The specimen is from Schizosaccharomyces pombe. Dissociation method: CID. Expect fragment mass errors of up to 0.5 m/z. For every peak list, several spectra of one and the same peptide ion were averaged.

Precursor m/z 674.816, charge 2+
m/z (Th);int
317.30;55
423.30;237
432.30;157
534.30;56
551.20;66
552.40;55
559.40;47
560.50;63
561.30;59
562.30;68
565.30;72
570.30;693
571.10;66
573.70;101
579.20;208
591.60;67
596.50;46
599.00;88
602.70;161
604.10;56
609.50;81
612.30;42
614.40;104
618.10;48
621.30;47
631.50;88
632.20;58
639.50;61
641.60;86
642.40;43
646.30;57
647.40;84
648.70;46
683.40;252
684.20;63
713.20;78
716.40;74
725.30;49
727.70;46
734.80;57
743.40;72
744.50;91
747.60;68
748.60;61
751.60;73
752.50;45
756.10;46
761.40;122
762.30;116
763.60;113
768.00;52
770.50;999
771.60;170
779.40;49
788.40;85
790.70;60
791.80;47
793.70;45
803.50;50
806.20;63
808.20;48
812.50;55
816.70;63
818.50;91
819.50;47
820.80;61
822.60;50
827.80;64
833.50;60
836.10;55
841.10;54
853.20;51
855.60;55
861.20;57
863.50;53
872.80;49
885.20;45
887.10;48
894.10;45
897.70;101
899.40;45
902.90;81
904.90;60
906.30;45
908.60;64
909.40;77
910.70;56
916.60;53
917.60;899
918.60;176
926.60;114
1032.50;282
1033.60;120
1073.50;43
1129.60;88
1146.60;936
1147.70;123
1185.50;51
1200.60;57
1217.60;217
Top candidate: MANDFSIFFEK (near certain)
Modifications: none | Elemental formula: C63H89N13O18S | Calculated mass: 1347.6169 Da | Matched intensity: 57% | Taxon: Schizosaccharomyces pombe
Peak identities: 770.50 -> y6, 1146.60 -> y9, 917.60 -> y7, 570.30 -> y4, 1032.50 -> y8, 683.40 -> y5, 423.30 -> y3, 1217.60 -> y10, 579.20 -> b5, 918.60 -> y7 13C, 771.60 -> y6 13C, 432.30 -> b4, 1147.70 -> y9 13C, 761.40 -> b7-H2O, 1033.60 -> y8 13C, 926.60 -> b8, 1129.60 -> y9-NH3, 609.50 -> y10++, 909.40 -> b8-NH3, 562.30 -> b5-NH3, 1200.60 -> y10-NH3, 317.30 -> b3, 1185.50 -> b10-NH3, 779.40 -> b7, 1073.50 -> b9